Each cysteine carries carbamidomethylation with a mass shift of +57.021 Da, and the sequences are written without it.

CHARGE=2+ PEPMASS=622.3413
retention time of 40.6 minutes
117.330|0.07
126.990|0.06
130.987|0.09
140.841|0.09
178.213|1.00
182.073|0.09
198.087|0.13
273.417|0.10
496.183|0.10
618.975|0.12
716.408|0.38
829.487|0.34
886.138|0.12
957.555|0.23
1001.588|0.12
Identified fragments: b_3-H2O = 198.087; y_5 = 716.408; y_6 = 829.487; y_7 = 957.555
Sequences that fit: {"ASGAQLEAK[GG]VR": "90%"}
Formula: C51H90N18O18; From protein: Voltage-gated monoatomic cation channel TMEM109 (TMEM109, Q9BVC6); Location: 207-217; Species: Homo sapiens

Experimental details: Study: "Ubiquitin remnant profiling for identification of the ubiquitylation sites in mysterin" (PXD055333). Source species: Homo sapiens. Recorded for this sample: strain: HEK293T; material: cells; genotype: mysterin RING finger and ATPase mutant (H4014N/K2426A/K2775A) overexpression; extract: K-ε-GG ubiquitin remnant peptide enrichment. The digestion used trypsin. The peptide ions were fragmented by HCD; the mass spectrometer was Orbitrap Fusion Lumos.